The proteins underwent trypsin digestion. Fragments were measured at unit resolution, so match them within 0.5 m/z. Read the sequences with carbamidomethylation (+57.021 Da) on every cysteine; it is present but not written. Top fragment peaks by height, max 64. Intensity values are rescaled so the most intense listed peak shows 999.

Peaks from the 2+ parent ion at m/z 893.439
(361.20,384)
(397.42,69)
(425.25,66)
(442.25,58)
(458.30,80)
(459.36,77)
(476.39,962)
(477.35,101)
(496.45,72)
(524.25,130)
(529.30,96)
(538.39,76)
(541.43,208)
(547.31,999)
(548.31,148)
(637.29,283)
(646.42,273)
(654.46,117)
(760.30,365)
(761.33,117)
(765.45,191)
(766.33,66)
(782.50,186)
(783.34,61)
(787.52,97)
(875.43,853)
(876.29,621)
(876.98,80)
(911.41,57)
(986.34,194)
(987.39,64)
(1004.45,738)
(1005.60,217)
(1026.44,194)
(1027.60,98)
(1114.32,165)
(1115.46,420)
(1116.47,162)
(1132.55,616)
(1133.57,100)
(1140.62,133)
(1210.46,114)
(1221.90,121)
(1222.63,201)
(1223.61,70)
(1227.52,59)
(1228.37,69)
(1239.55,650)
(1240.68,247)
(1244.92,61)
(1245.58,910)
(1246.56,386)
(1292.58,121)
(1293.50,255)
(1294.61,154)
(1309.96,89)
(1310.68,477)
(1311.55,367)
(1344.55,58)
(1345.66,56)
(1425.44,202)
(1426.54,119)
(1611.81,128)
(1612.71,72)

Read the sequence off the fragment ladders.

The neutral mass is 1784.863 Da for the 2+ precursor at m/z 893.439.

Start at 19.018 (water plus a proton) and follow the y series from the C-terminus:
y? 361.20: +342.18 = possibly R + W
y? 476.39: +115.19 = D
y? 547.31: +70.92 = A
y? 646.42: +99.11 = V
y? 760.30: +113.88 = N
y? 875.43: +115.13 = D
y? 1004.45: +129.02 = E
y? 1132.55: +128.10 = K/Q
y? 1245.58: +113.03 = L/I
y? 1344.55: +98.97 = V
Taking the last y ion from MH+ leaves 441.32 = unidentified residues

From the N-terminus, the b series, with one proton (1.007) as its origin:
b? 442.25: +441.24 = unidentified residues
b? 541.43: +99.18 = V
b? 654.46: +113.03 = L/I
b? 782.50: +128.04 = K/Q
b? 911.41: +128.91 = E
b? 1026.44: +115.03 = D
b? 1140.62: +114.18 = N
b? 1239.55: +98.93 = V
b? 1310.68: +71.13 = A
b? 1611.81: +301.13 = possibly D + W
From: last b ion; to: whole peptide (MH+ - H2O); difference: 156.05 = R

Joining the ladders at b 1611.81 and y 361.20: 186.13 = possibly W, or A + D, or E + G, or S + V

Putting the steps together: <gap 441.24>VL(K/Q)EDNVAD<gap 186.13>R. This is not a full sequence. Read L as L or I.

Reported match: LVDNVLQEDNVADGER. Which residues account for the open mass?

LVDN accounts for the 441.24 gap (calc. 441.222).
GE accounts for the 186.13 gap (calc. 186.064).
The peptide's calculated mass is 1784.854 Da.

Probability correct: 99%
Labelled peaks:
361.20 → y3
425.25 → b4-NH3
442.25 → b4
458.30 → y4-H2O
476.39 → y4
477.35 → y4 isotope
524.25 → b5-NH3
529.30 → y5-H2O
541.43 → b5
547.31 → y5
548.31 → y5 isotope
637.29 → b6-NH3
646.42 → y6
654.46 → b6
760.30 → y7
761.33 → y7 isotope
765.45 → b7-NH3
766.33 → b7-NH3 isotope
782.50 → b7
783.34 → b7 isotope
787.52 → y14++
875.43 → y8
911.41 → b8
986.34 → y9-H2O
1004.45 → y9
1005.60 → y9 isotope
1026.44 → b9
1027.60 → b9 isotope
1132.55 → y10
1133.57 → y10 isotope
1140.62 → b10
1222.63 → b11-NH3
1223.61 → b11-NH3 isotope
1227.52 → y11-H2O
1228.37 → y11-NH3
1239.55 → b11
1240.68 → b11 isotope
1245.58 → y11
1246.56 → y11 isotope
1292.58 → b12-H2O
1293.50 → b12-NH3
1294.61 → b12-NH3 isotope
1310.68 → b12
1311.55 → b12 isotope
1344.55 → y12
1345.66 → y12 isotope
1611.81 → b15
1612.71 → b15 isotope